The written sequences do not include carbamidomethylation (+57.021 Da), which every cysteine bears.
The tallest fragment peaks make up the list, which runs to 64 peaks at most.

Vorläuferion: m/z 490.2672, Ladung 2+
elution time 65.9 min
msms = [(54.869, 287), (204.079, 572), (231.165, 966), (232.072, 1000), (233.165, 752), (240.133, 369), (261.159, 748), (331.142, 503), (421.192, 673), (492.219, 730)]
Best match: FLCAVGTVL
ID confidence: toss-up
Not ruled out: none
Peak labels:
- a2, 233.165
- b2, 261.159
- b4, 492.219
- b3, 421.192
- internal CAV, 331.142

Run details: Experimental condition: extract: tryptic peptide digest. The peptides come from proteins digested with trypsin. The experiment used timsTOF HT as its mass spectrometer.